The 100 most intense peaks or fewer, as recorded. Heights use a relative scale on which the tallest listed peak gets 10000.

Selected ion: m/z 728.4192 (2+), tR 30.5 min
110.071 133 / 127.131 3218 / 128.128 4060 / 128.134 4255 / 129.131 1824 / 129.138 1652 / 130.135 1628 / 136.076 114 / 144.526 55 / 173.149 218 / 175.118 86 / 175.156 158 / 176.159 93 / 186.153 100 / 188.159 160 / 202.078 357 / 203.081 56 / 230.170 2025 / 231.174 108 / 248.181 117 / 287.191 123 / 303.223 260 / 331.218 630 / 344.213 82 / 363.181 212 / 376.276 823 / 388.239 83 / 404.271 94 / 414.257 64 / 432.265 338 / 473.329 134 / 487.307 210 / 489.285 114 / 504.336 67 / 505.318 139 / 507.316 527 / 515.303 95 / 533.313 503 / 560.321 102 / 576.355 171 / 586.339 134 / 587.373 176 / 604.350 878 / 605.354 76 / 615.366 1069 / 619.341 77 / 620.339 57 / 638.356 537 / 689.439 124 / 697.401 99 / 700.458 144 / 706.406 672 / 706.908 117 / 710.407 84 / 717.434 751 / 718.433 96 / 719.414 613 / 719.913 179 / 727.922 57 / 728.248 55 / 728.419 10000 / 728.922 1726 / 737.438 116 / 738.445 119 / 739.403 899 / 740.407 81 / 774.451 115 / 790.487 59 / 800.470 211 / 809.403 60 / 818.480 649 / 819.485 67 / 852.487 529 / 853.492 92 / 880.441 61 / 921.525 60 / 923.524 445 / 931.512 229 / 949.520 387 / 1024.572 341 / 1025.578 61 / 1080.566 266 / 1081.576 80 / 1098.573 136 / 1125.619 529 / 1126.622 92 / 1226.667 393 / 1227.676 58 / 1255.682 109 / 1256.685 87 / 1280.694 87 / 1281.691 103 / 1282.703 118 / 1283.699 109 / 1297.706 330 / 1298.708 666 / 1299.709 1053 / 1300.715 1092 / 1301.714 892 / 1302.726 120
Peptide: (tmt)-TTTALTMMK(tmt)
Confidence: 0.99
Other contenders: nothing close
PTMs: a TMT 6/10/11-plex tag on the N-terminus and a TMT 6/10/11-plex tag on K9
Calculated monoisotopic mass: 1454.8243 Da
Matched intensity: 79%
Bonds covered: 8 of 8
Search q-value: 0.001
Order not fixed by the main ion series: none
Peak identities: 127.131 -> reporter ion, 128.128 -> reporter ion, 128.134 -> reporter ion, 129.131 -> reporter ion, 129.138 -> reporter ion, 130.135 -> reporter ion, 230.170 -> cleaved tag, 231.174 -> cleaved tag M+1, 303.223 -> a1, 331.218 -> b1, 376.276 -> y1, 404.271 -> a2, 414.257 -> b2-H2O, 432.265 -> b2, 505.318 -> a3, 507.316 -> y2, 515.303 -> b3-H2O, 533.313 -> b3, 576.355 -> a4, 586.339 -> b4-H2O, 604.350 -> b4, 605.354 -> b4 M+1, 638.356 -> y3, 689.439 -> a5, 717.434 -> b5, 718.433 -> b5 M+1, 719.414 -> precursor-H2O++, 719.913 -> precursor-H2O++ M+1, 728.419 -> precursor++, 728.922 -> precursor++ M+1, 739.403 -> y4, 740.407 -> y4 M+1, 790.487 -> a6, 800.470 -> b6-H2O, 818.480 -> b6, 819.485 -> b6 M+1, 852.487 -> y5, 853.492 -> y5 M+1, 921.525 -> a7, 923.524 -> y6, 931.512 -> b7-H2O, 949.520 -> b7, 1024.572 -> y7, 1025.578 -> y7 M+1, 1080.566 -> b8, 1081.576 -> b8 M+1, 1125.619 -> y8, 1126.622 -> y8 M+1

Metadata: Taxon: Chryseobacterium sp. P567. Conditions of this sample: strain: WX1; material: cells; time: 24 h; medium: doxycycline degradation medium. The proteins had been digested by trypsin. MS/MS on Orbitrap Exploris 480, fragmentation by HCD.